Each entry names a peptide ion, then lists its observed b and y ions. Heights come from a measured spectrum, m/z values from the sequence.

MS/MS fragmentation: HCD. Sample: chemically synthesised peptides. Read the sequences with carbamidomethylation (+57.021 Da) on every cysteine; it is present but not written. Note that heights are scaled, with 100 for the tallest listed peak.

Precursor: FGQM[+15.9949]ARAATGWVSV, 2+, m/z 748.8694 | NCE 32
118.086 | 15 y1,
205.097 | 6 b2,
205.118 | 100 y2,
304.187 | 13 y3,
333.156 | 10 b3,
389.687 | 3 b7++,
425.205 | 6 b8++,
475.729 | 6 b9++,
480.191 | 4 b4,
504.240 | 25 b10++,
597.280 | 30 b11++,
646.814 | 13 b12++,
648.335 | 1 y6,
675.335 | 2 y13++,
690.330 | 5 b13++,
707.329 | 9 b6,
778.366 | 6 b7,
849.404 | 23 b8,
946.510 | 4 y9,
950.451 | 19 b9,
1007.473 | 87 b10,
1017.548 | 4 y10,
1164.583 | 9 y11,
1193.552 | 69 b11,
1292.642 | 18 y12,
1349.663 | 1 y13

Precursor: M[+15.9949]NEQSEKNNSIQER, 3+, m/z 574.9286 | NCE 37
175.119 | 46 y1,
262.086 | 33 b2,
304.162 | 28 y2,
391.128 | 23 b3,
432.220 | 96 y3,
494.762 | 20 y8++,
519.187 | 5 b4,
545.304 | 67 y4,
559.283 | 4 y9++,
602.799 | 16 y10++,
606.219 | 2 b5,
632.336 | 82 y5,
666.829 | 7 y11++,
731.350 | 9 y12++,
735.261 | 2 b6,
746.379 | 80 y6,
788.372 | 7 y13++,
860.422 | 100 y7,
988.517 | 26 y8,
1117.560 | 11 y9,
1204.592 | 19 y10

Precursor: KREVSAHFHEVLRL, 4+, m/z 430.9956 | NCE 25
132.102 | 45 y1,
288.203 | 36 y2,
336.195 | 18 b6++,
350.866 | 36 y8+++,
364.861 | 82 b9+++,
374.545 | 18 y9+++,
383.732 | 64 y6++,
401.287 | 100 y3,
403.556 | 27 y10+++,
404.725 | 73 b7++,
407.876 | 100 b10+++,
436.579 | 27 y11+++,
440.898 | 27 b11+++,
457.266 | 55 y7++,
478.259 | 45 b8++,
500.355 | 100 y4,
525.796 | 64 y8++,
530.627 | 9 b13+++,
531.627 | 55 y13+++,
546.789 | 73 b9++,
561.314 | 45 y9++,
604.830 | 55 y10++,
611.310 | 27 b10++,
629.398 | 91 y5,
654.365 | 18 y11++,
671.383 | 9 b6,
766.457 | 9 y6

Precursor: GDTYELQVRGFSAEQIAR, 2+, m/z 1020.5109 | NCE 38
175.119 | 55 y1,
246.156 | 7 y2,
274.103 | 21 b3,
359.240 | 2 y3,
437.167 | 5 b4,
487.299 | 24 y4,
566.209 | 10 b5,
616.341 | 5 y5,
617.339 | 2 y11++,
679.293 | 5 b6,
687.378 | 5 y6,
737.910 | 29 y13++,
774.410 | 12 y7,
883.963 | 5 y15++,
921.479 | 5 y8,
934.487 | 100 y16++,
978.500 | 48 y9,
1062.521 | 5 b9,
1266.611 | 2 b11,
1553.723 | 10 b14,
1681.782 | 2 b15

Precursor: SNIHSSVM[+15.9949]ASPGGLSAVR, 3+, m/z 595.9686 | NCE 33
175.119 | 5 y1,
202.082 | 6 b2,
345.224 | 2 y3,
363.182 | 1 b7++,
378.722 | 38 y8++,
422.238 | 3 y9++,
432.257 | 8 y4,
436.700 | 13 b8++,
452.225 | 5 b4,
472.219 | 4 b9++,
515.735 | 4 b10++,
539.257 | 4 b5,
545.341 | 2 y5,
602.362 | 8 y6,
626.289 | 4 b6,
659.383 | 26 y7,
725.358 | 14 b7,
756.436 | 100 y8,
843.468 | 6 y9,
872.393 | 12 b8,
914.505 | 5 y10,
943.430 | 6 b9,
1030.462 | 5 b10